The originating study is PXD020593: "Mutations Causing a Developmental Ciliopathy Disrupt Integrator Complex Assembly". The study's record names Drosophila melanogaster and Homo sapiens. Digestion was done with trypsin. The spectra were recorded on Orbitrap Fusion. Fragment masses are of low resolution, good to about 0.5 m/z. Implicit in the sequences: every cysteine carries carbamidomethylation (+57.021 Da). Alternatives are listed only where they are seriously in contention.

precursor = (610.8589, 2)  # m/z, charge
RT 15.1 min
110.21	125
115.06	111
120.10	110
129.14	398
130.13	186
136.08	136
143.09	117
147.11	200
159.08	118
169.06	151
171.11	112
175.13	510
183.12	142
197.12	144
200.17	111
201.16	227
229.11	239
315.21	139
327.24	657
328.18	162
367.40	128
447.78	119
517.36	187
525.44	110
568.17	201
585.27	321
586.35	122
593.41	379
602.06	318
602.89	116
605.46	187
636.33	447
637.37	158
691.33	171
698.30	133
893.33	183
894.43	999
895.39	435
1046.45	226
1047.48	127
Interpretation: GLRPVLPPSER, probability 99%
Formula: C54H93N17O15
Cleavages seen: 6 of 10
Protein: Integrator complex subunit 5 (omd, Q9VFS6)
Protein positions: 729-739
Taxon: Drosophila melanogaster
Order not fixed by the main ion series: G1-L2, P4-V5, P8-E10
Annotated peaks: y1 = 175.13 | y5 = 585.27 | y6 = 698.30 | y8 = 894.43 | y8++ = 447.78 | b2 = 171.11 | b3 = 327.24 | b6 = 636.33 | b7++ = 367.40 | b10 = 1046.45 | a2 = 143.09 | prec-H2O++ = 602.06 | y5 13C = 586.35 | b6 13C = 637.37 | y8 13C = 895.39 | b10 13C = 1047.48